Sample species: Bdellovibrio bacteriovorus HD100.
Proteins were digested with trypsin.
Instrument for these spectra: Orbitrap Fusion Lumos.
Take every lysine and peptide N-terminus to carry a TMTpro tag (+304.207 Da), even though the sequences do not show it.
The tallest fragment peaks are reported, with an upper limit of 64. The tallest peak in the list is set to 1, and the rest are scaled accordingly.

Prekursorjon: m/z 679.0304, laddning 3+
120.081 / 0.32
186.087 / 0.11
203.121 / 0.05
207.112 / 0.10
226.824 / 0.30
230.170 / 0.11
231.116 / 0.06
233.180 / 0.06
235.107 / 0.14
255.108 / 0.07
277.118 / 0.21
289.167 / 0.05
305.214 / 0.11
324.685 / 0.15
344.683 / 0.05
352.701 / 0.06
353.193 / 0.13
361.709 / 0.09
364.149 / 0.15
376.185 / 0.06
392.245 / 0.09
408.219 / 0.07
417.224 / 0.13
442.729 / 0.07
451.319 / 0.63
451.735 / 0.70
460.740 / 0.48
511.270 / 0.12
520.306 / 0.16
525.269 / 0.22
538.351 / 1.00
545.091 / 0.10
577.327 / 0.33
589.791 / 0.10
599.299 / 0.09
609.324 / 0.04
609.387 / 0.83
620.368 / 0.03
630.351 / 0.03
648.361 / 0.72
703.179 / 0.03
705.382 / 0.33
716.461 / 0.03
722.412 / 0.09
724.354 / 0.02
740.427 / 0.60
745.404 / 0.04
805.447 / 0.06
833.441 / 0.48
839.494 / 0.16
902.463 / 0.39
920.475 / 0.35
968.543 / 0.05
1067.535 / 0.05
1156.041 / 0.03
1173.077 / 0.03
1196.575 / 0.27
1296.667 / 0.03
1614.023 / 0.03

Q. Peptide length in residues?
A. Residues: 14.

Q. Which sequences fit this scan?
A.
* SQGAGQSFEVMASK (99%)

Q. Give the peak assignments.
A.
y1: 451.319
y2: 538.351
y3: 609.387
y4: 740.427
y5: 839.494
y6: 968.543
b1: 392.245
b2: 520.306
b3: 577.327
b4: 648.361
b5: 705.382
b6: 833.441
b7: 920.475
b8: 1067.535
b9: 1196.575
y4-18: 722.412
y4-18^2: 361.709
b4-18: 630.351
b7-18: 902.463
a4: 620.368
a6: 805.447
int(QG): 186.087
int(VM-28): 203.121
int(SF-28): 207.112
int(VM): 231.116
int(SF): 235.107
int(FE): 277.118
int(SFE): 364.149
int(FEV): 376.185
immonium F: 120.081
intact tag: 305.214

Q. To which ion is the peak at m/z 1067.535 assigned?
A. The signal at m/z 1067.535 corresponds to b8, namely the first 8 residues (SQGAGQSF), charge 1+.